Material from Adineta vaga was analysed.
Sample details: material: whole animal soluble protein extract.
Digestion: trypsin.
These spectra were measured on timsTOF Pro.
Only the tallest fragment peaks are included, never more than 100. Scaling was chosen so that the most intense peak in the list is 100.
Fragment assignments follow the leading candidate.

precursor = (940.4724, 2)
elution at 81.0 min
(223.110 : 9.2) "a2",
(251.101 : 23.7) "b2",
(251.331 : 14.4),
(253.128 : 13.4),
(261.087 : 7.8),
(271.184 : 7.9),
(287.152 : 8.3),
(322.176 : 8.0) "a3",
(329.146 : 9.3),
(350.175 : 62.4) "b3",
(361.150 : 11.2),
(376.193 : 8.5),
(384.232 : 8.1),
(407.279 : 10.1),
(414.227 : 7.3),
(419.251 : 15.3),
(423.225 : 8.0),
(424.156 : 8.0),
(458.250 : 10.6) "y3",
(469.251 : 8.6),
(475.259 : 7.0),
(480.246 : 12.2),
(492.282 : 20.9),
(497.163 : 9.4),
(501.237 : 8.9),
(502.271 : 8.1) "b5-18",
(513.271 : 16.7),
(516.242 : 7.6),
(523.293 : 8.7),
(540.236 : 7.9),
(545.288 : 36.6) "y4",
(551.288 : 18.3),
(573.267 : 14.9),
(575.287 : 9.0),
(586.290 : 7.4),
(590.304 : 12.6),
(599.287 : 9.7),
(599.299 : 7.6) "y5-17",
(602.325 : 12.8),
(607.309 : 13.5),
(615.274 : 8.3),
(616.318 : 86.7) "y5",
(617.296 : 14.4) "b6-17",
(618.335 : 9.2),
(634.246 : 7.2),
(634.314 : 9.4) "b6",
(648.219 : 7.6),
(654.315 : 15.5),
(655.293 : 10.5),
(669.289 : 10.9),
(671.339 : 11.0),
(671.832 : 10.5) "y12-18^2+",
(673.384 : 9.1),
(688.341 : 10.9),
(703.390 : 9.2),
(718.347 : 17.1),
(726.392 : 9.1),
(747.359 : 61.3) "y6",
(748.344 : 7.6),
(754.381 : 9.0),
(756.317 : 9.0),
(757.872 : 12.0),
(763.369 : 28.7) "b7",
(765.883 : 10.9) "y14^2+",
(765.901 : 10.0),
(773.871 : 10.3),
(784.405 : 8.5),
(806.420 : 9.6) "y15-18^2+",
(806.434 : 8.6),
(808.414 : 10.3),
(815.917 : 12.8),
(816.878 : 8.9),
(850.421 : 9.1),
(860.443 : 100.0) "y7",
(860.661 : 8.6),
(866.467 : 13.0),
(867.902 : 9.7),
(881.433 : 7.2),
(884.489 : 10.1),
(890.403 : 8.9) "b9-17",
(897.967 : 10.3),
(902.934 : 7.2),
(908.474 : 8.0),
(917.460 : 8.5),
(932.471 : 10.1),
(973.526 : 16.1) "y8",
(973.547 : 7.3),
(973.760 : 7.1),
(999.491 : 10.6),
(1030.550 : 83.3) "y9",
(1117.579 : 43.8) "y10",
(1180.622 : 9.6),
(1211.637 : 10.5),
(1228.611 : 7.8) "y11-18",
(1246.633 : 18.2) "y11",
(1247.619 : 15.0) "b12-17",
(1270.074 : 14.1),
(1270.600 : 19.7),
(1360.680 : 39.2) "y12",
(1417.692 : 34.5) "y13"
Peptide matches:
  SYVLGNESGLLMASWPR (0.99)
Modifications: none
Precursor error: +0.2 ppm
Bond coverage: 13 of 16
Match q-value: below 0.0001